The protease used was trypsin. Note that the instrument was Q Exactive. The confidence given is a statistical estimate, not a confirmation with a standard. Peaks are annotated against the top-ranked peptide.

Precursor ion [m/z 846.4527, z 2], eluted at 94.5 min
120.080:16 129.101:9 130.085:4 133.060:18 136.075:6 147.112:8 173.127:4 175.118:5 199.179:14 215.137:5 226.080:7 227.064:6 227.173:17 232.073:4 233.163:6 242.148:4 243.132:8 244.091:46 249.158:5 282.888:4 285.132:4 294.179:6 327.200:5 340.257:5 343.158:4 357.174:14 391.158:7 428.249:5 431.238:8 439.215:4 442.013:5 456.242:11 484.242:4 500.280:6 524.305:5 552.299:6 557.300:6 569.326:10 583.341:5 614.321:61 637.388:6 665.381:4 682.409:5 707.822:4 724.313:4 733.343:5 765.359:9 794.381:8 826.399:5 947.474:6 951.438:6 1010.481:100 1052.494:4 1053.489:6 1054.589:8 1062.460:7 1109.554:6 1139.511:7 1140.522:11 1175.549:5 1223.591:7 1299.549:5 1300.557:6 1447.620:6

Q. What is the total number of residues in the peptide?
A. 15 residues in total.

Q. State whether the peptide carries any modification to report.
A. No modification to report.

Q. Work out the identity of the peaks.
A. 175.118 y1, 614.321 y5, 826.399 y7, 1010.481 y9, 1109.554 y10, 1223.591 y11, 227.173 b2, 340.257 b3, 583.341 b5, 682.409 b6, 665.381 b6-NH3, 199.179 a2, 343.158 internal-ENV, 357.174 internal-LEN, 456.242 internal-LENV

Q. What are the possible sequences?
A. LILENVPSPDPEVNR [0.99]
Another precursor seems to contribute: DQFC[Carbamidomethyl]STWGNYHFK (2+), giving 147.112 y1, 244.091 b2, 294.179 y2, 391.158 b3, 431.238 y3, 765.359 y6, 951.438 y7, 1139.511 y9, 1299.549 y10